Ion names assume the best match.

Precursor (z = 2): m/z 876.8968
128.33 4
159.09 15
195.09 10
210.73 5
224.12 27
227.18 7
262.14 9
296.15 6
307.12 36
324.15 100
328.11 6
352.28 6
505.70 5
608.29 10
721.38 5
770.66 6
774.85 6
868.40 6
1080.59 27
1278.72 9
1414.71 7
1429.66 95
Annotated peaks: 159.09 = Imm-W; 262.14 = y2; 296.15 = a2; 324.15 = b2; 328.11 = internal PDD; 608.29 = y6; 721.38 = y7; 774.85 = y14-18^2; 868.40 = precursor-17^2; 1429.66 = y13
First choice: WHPDDFSFLSTSADK
Match confidence: highly likely
Monoisotopic mass: 1751.7791 Da
Precursor mass error: -0.0 ppm
Share of listed intensity explained: 63%

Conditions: The study covers Spodoptera frugiperda and Trichoplusia ni. Recorded for this sample: strain: High Five; material: cells; extract: tryptic peptides, high pH reversed-phase prefractionated; method: MaxQuant Andromeda peak list, HCD FTMS. Protease used: trypsin. Multiply charged fragments may be listed at their singly charged m/z, since the data were charge-deconvoluted.